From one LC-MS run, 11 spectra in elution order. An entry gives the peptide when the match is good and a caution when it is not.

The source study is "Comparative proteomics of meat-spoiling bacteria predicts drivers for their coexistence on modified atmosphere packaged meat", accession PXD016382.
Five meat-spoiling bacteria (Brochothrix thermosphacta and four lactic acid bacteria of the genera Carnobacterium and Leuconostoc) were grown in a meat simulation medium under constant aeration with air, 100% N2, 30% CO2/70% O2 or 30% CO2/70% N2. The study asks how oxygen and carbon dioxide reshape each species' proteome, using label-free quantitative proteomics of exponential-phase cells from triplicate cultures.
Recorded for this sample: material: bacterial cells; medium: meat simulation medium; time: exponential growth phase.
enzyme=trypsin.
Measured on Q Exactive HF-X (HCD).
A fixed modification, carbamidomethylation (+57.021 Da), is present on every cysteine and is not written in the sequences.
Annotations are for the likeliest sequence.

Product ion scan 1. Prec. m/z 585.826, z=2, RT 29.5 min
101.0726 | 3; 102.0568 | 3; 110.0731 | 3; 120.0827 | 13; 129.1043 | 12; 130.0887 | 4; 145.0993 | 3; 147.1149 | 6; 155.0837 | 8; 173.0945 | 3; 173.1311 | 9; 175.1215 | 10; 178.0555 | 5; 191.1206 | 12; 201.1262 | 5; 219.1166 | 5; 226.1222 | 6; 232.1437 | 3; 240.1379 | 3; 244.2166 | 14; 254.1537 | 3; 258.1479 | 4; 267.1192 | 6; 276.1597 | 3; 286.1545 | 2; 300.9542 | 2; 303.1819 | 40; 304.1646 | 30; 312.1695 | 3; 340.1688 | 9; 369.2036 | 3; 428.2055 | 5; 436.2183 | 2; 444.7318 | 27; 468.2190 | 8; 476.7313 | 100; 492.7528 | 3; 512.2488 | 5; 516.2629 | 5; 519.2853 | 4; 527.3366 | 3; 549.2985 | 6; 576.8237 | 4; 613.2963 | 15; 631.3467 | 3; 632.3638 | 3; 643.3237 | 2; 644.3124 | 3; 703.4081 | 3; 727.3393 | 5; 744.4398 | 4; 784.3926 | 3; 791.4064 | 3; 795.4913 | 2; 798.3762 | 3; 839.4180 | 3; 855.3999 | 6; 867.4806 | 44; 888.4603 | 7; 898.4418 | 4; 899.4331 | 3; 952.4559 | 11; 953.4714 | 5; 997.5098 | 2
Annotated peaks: -
Proposed sequence: unknown

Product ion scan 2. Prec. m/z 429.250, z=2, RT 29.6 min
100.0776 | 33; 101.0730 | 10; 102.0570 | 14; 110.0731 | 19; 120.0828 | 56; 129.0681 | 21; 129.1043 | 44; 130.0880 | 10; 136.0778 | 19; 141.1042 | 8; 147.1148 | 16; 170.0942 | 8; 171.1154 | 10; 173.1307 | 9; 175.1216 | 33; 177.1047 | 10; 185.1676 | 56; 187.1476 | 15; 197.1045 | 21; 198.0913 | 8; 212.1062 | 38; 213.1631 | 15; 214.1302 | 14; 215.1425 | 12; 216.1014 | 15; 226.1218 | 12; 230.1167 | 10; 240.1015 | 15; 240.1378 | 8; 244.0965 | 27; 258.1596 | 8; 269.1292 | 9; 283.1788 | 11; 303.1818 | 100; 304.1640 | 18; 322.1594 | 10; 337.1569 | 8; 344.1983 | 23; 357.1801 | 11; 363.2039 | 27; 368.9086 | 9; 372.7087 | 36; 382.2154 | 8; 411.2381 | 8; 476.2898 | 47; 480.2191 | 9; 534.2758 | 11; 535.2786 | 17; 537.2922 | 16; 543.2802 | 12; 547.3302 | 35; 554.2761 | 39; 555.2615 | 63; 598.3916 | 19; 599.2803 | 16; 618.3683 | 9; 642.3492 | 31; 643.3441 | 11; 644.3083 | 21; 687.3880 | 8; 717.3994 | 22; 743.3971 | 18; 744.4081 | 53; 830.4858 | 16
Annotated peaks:
  171.1154 b2
  175.1216 y1
  198.0913 int GS[-18.0106]A
  212.1062 int S[-18.0106]AA
  240.1378 b3
  269.1292 int GS[-18.0106]AA
  344.1983 y7++
  363.2039 y3
  372.7087 y8++
  382.2154 b5
  476.2898 y4
  547.3302 y5
  618.3683 y6
  687.3880 y7
  744.4081 y8
Proposed sequence: IGS[-18.0106]AAITSR
How sure: good, 90%
Molecular formula: C36H64N12O12; Theoretical neutral mass: 856.4767 Da; Protein match: Serine hydroxymethyltransferase (glyA, A0A1D2KDI9); Protein positions: 358-366

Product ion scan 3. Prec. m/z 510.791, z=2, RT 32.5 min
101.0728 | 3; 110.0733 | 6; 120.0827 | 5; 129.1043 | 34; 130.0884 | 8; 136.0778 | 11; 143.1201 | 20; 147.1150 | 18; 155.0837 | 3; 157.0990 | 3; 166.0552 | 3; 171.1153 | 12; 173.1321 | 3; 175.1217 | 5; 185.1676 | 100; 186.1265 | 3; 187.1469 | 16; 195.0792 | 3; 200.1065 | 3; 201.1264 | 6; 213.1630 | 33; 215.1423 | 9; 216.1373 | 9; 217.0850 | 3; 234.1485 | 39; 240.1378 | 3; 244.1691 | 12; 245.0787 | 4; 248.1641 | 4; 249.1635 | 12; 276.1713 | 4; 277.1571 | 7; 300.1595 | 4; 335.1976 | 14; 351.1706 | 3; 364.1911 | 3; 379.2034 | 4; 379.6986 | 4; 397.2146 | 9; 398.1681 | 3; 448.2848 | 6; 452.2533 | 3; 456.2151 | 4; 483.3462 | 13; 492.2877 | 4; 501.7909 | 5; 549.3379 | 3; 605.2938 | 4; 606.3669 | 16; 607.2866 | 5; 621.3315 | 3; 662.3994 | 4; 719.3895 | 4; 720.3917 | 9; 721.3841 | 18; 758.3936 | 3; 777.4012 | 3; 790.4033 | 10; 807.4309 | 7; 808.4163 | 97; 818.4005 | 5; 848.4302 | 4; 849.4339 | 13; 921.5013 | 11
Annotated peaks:
  129.1043 y1-H2O
  130.0884 y1-NH3
  147.1150 y1
  173.1321 int LS-CO
  185.1676 a2
  187.1469 int TL-CO
  201.1264 int LS
  213.1630 b2
  215.1423 int TL
  248.1641 y2
  335.1976 y3
  397.2146 b4-H2O
  448.2848 y4
  452.2533 y9-H2O++
  549.3379 y5
  721.3841 y7
  790.4033 y8-H2O
  808.4163 y8
  921.5013 y9
Proposed sequence: VLSN[+0.9840]GTLSTK
How sure: firm, 98%
Molecular formula: C43H77N11O17; Theoretical neutral mass: 1019.5499 Da; Protein match: Large ribosomal subunit protein uL15 (rplO, A0A1D2LJQ8); Protein positions: 111-120

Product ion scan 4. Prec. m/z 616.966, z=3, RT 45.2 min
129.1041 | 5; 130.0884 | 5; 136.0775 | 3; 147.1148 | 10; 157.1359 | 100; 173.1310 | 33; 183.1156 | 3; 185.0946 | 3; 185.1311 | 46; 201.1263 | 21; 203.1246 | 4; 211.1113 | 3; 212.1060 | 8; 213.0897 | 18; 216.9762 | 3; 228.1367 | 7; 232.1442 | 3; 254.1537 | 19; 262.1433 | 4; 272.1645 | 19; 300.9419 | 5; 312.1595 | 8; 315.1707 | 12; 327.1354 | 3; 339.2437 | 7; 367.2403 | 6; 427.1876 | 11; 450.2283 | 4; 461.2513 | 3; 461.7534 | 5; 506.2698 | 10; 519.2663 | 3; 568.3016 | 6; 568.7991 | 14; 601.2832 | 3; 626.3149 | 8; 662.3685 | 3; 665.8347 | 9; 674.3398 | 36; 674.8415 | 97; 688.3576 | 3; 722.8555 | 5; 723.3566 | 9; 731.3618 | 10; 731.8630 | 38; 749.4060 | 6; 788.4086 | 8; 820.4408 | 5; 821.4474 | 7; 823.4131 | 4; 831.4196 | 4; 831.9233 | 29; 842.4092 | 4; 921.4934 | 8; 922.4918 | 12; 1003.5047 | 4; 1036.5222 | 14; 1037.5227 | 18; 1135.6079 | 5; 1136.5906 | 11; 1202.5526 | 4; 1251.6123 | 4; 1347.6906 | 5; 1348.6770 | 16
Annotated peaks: -
Proposed sequence: no reliable match

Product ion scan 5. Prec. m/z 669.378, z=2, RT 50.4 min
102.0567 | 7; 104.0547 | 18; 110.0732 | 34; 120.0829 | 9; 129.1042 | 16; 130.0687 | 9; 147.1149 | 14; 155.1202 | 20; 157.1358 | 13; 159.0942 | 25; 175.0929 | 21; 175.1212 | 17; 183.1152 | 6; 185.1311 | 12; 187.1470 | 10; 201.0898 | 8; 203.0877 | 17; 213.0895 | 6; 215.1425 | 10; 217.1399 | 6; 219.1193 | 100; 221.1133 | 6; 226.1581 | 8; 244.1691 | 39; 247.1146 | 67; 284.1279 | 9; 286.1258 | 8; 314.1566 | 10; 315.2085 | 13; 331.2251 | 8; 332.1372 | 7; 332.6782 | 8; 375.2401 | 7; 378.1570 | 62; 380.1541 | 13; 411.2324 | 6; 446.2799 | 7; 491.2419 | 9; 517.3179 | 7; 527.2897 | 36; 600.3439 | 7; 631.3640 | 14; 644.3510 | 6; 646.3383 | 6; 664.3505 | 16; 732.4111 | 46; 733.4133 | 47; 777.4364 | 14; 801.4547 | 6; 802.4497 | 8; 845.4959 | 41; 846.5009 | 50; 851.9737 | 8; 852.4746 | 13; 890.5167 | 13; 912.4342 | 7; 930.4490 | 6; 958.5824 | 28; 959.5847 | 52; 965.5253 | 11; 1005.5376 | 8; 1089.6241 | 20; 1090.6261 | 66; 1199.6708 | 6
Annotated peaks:
  104.0547 imm. M
  175.1212 y1
  183.1152 b2-CH4SO
  219.1193 a2
  247.1146 b2
  314.1566 b3-CH4SO
  375.2401 y3
  378.1570 b3
  446.2799 y4
  491.2419 b4
  517.3179 y5
  631.3640 y6
  732.4111 y7
  733.4133 y7 13C
  845.4959 y8
  846.5009 y8 13C
  958.5824 y9
  959.5847 y9 13C
  1089.6241 y10
  1090.6261 y10 13C
Proposed sequence: M[+15.9949]VMLLTNAASIR via the M+2 peak
How sure: good, 90%
Molecular formula: C56H102N16O17S2; Theoretical neutral mass: 1334.7050 Da; Protein match: Lysine--tRNA ligase (lysS, A0A291BXU3); Protein positions: 482-493

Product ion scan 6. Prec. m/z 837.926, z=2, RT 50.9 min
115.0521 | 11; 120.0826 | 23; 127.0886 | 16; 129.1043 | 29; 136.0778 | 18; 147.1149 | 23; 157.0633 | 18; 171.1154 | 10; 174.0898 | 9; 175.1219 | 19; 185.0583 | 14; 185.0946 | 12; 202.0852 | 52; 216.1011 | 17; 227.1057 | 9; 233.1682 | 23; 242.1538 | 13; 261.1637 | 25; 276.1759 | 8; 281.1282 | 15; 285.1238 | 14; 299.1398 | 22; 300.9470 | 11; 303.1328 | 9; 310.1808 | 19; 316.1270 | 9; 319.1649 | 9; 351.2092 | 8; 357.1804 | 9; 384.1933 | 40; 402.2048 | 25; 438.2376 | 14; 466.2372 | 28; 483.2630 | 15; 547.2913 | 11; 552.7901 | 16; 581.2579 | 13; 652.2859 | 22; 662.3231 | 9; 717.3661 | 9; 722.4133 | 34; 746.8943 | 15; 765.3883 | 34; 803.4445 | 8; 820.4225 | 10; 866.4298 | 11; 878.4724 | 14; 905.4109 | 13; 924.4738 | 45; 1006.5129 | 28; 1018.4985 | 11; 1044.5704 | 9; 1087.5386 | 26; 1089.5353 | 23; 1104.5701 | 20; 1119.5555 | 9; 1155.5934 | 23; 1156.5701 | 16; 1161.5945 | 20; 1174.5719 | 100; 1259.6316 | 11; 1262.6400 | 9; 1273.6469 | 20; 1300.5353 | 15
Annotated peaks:
  120.0826 imm. F
  136.0778 imm. Y
  175.1219 y1
  285.1238 int SNT-H2O
  303.1328 int SNT
  384.1933 b4-H2O
  402.2048 b4
  483.2630 b5-H2O
  722.4133 y6
  820.4225 y7-NH3
  924.4738 y8
  1087.5386 y9
  1156.5701 y10-H2O
  1174.5719 y10
  1273.6469 y11
Proposed sequence: VSNTVSYSN[+0.9840]AFMVVR
How sure: good, 90%
Molecular formula: C73H115N19O24S; Theoretical neutral mass: 1673.8083 Da; Protein match: DUF948 domain-containing protein (BTBSAS_200006, A0A1D2JX49); Protein positions: 115-129

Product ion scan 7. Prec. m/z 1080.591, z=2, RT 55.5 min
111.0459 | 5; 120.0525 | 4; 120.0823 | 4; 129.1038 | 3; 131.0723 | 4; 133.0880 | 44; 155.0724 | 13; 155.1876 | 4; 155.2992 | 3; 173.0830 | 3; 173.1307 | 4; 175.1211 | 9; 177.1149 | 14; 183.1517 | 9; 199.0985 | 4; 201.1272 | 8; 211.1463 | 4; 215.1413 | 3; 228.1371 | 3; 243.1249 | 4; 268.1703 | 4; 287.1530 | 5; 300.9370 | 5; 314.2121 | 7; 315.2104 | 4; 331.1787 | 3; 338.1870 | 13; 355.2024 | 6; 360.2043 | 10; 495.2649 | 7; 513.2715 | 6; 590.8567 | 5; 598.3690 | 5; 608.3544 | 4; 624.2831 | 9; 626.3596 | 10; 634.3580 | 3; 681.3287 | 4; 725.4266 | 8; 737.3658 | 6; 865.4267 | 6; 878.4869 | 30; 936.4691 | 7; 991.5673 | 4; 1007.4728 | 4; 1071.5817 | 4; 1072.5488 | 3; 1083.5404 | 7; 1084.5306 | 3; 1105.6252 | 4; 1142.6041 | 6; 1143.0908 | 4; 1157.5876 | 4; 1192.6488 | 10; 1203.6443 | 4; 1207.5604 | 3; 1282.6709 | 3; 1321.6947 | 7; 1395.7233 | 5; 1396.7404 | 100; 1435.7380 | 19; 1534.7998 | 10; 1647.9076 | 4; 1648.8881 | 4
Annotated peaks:
  120.0823 imm. F
  175.1211 y1
  183.1517 a2
  211.1463 b2
  268.1703 b3
  355.2024 b4
  495.2649 b6-H2O
  513.2715 b6
  608.3544 b7-H2O
  626.3596 b7
  634.3580 y6
  725.4266 b8
  878.4869 y8
  991.5673 y9
  1071.5817 precursor-H2O++
  1105.6252 y10
  1192.6488 y11
  1282.6709 b13
  1321.6947 y12
  1435.7380 y13
  1534.7998 y14
  1647.9076 y15
Proposed sequence: PIGSSALVNESNLPFSSATIR
How sure: firm, 99%
Molecular formula: C94H154N26O32; Theoretical neutral mass: 2159.1222 Da; Protein match: Heat-inducible transcription repressor HrcA (hrcA, A0A1D2JWR9); Protein positions: 23-43

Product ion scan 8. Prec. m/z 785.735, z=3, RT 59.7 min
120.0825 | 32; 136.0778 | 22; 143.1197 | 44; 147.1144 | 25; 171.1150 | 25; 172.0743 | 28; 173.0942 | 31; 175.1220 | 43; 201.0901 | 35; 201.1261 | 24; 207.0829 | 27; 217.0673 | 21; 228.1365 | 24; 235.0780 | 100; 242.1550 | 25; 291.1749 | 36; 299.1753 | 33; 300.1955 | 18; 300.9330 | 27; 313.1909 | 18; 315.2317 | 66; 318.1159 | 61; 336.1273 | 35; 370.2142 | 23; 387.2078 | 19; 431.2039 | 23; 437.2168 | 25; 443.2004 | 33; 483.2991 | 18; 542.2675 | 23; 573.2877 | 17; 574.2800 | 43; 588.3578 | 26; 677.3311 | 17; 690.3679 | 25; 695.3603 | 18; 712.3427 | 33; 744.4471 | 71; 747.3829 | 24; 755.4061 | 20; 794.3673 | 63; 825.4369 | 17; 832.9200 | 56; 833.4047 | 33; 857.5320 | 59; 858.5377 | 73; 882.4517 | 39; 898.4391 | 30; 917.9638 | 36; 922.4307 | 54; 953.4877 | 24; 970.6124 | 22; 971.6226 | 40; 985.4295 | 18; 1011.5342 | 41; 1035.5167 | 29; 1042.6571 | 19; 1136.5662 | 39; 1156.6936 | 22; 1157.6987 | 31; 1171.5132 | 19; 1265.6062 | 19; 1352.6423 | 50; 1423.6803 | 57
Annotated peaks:
  120.0825 imm. F
  136.0778 imm. Y
  143.1197 int AV-CO
  171.1150 int AV
  175.1220 y1
  207.0829 a2
  217.0673 b2-H2O
  228.1365 int AVG
  235.0780 b2
  242.1550 int IQ
  299.1753 int IQG
  313.1909 int GAIA
  318.1159 b3-H2O
  336.1273 b3
  431.2039 b4-H2O
  437.2168 y3
  574.2800 y4
  690.3679 b7
  712.3427 y12++
  747.3829 b8
  794.3673 y6
  832.9200 y15++
  882.4517 y16++
  917.9638 y17++
  922.4307 y7
  953.4877 y18++
  1035.5167 y8
  1136.5662 y9
  1265.6062 y10
  1352.6423 y11
  1423.6803 y12
Proposed sequence: M[+15.9949]STLAAVGAIASETIQGYHFDR via the M+1 peak
How sure: firm, 99%
Molecular formula: C102H160N28O34S; Theoretical neutral mass: 2353.1372 Da; Protein match: DeoR/GlpR transcriptional regulator (fruR, A0A1D2KVH2); Protein positions: 145-166

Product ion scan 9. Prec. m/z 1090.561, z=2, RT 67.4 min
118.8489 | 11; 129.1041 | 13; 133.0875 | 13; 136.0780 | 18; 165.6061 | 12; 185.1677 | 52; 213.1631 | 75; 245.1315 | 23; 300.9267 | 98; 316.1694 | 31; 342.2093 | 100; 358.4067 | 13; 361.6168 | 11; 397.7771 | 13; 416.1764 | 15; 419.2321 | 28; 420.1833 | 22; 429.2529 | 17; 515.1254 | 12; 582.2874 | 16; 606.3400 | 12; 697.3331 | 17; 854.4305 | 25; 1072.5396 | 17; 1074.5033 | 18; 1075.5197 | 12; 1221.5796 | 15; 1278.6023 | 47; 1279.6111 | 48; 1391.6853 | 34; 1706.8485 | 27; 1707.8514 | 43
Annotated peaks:
  129.1041 y1-H2O
  136.0780 imm. Y
  185.1677 a2
  213.1631 b2
  419.2321 y4
  429.2529 int PFAL
  582.2874 y5
  1074.5033 y9
  1221.5796 y10
  1278.6023 y11
  1279.6111 y11 13C
  1391.6853 y12
  1706.8485 y15
  1707.8514 y15 13C
Proposed sequence: LVEMPFALGFYTDLYSANK via the M+1 peak
How sure: good, 90%
Molecular formula: C103H151N21O29S; Theoretical neutral mass: 2178.0707 Da

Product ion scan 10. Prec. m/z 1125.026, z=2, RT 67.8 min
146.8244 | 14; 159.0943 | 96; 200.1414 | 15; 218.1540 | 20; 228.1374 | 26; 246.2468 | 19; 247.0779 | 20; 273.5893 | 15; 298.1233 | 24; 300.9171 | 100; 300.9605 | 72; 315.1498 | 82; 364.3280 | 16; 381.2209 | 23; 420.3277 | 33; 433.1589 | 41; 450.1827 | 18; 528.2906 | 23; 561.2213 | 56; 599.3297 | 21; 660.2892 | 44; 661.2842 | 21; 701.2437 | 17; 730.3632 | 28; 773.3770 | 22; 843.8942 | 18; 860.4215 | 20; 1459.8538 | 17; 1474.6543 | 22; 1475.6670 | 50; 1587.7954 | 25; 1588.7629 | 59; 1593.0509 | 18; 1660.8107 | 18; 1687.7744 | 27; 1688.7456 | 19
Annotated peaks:
  159.0943 imm. W
  200.1414 y2-H2O
  218.1540 y2
  247.0779 b2
  381.2209 y3
  433.1589 b3
  528.2906 y4
  561.2213 b4
  599.3297 y5
  660.2892 b5
  730.3632 y6
  773.3770 b6
  1475.6670 y13
  1588.7629 y14
Proposed sequence: DMWQVLTDDGN[+0.9840]IEMAFYAK via the M+1 peak
How sure: fair, 75%
Alternative assignments: DMWQVLTDDGNIEMAFYAK via the M+2 peak, speculative, 10%

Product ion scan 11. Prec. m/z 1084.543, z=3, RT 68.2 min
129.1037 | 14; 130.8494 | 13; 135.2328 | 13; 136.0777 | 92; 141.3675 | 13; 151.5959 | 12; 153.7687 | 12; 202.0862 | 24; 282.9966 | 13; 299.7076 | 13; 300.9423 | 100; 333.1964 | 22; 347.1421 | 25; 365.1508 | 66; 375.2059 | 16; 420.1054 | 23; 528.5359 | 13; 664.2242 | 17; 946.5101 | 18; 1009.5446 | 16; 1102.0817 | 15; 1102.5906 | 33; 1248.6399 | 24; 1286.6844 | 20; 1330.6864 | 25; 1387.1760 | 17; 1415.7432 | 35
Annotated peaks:
  129.1037 y1-H2O
  136.0777 imm. Y
  202.0862 b2
  333.1964 y2
  347.1421 b3-H2O
  365.1508 b3
  946.5101 y8
  1102.0817 y20++
  1102.5906 y20++ 13C
  1387.1760 y24++
  1415.7432 y13
Proposed sequence: NSYIN[+0.9840]YYEWALSMAKPGAMIVADNTLWK via the M+1 peak
How sure: fair, 80%
Alternative assignments: NSYINYYEWALSMAKPGAMIVADNTLWK via the M+2 peak, speculative, 10%